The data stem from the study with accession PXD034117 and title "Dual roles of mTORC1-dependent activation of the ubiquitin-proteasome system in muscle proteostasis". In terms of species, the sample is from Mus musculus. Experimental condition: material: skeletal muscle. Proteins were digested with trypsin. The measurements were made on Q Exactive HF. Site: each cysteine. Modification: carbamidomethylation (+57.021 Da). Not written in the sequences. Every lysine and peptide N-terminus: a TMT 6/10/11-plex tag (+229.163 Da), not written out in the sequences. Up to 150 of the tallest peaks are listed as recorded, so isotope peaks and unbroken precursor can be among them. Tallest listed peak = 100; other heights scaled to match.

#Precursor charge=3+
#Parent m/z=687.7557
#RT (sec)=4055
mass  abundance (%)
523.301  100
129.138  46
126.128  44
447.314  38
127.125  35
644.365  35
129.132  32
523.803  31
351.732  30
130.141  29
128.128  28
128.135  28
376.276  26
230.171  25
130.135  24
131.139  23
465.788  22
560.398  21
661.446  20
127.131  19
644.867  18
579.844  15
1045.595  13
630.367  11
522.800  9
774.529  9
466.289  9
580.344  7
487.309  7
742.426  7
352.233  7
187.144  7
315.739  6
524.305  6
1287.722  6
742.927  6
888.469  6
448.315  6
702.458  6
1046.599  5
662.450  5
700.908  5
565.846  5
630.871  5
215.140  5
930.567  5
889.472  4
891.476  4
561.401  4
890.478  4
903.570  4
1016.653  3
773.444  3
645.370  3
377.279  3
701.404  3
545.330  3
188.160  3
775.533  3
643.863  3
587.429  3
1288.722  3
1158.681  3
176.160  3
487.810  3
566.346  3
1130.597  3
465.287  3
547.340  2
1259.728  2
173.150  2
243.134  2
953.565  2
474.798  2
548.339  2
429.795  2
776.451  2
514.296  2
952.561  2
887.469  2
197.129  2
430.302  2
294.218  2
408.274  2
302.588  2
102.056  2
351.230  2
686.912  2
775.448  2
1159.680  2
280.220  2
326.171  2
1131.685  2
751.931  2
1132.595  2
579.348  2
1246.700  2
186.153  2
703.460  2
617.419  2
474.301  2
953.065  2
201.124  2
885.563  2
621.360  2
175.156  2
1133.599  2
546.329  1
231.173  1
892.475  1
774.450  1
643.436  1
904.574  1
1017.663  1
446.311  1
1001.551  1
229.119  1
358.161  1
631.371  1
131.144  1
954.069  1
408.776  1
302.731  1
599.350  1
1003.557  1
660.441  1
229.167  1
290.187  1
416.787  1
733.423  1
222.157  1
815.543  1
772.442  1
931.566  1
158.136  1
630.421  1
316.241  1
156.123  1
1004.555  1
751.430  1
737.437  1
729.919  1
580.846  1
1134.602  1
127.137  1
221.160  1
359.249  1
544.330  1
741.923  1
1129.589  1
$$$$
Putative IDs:
* KDIDDLELTLAK	99%
Precursor error: +5.6 ppm
Bond coverage: 11 of 11
Observed mass: 2060.245 Da
Peak labels:
102.056	imm. E
126.128	reporter ion
127.125	reporter ion
127.131	reporter ion
127.137	reporter ion
128.128	reporter ion
128.135	reporter ion
129.132	reporter ion
129.138	reporter ion
130.135	reporter ion
130.141	reporter ion
131.139	reporter ion
131.144	reporter ion
187.144	internal-LT-CO
197.129	internal-LT-H2O
201.124	internal-DI-CO
215.140	internal-LT
229.119	internal-DI
230.171	intact tag
231.173	intact tag 13C
243.134	internal-LE
294.218	b1²⁺
351.732	b2²⁺
352.233	b2²⁺ 13C
358.161	internal-DLE
359.249	y1-NH3
376.276	y1
377.279	y1 13C
408.274	b3²⁺
408.776	b3²⁺ 13C
447.314	y2
448.315	y2 13C
465.788	b4²⁺
466.289	b4²⁺ 13C
514.296	b5-H2O²⁺
523.301	b5²⁺
523.803	b5²⁺ 13C
524.305	b5²⁺ 13C2
560.398	y3
561.401	y3 13C
579.844	b6²⁺
580.344	b6²⁺ 13C
580.846	b6²⁺ 13C2
587.429	b1
643.436	y4-H2O
644.365	b7²⁺
644.867	b7²⁺ 13C
645.370	b7²⁺ 13C2
661.446	y4
662.450	y4 13C
700.908	b8²⁺
701.404	b8²⁺ 13C
702.458	b2
703.460	b2 13C
742.426	b9-H2O²⁺
742.927	b9-H2O²⁺ 13C
751.430	b9²⁺
774.529	y5
775.533	y5 13C
815.543	b3
885.563	y6-H2O
903.570	y6
904.574	y6 13C
930.567	b4
931.566	b4 13C
1016.653	y7
1017.663	y7 13C
1045.595	b5
1046.599	b5 13C
1131.685	y8
1158.681	b6
1159.680	b6 13C
1246.700	y9
1259.728	a7
1287.722	b7
1288.722	b7 13C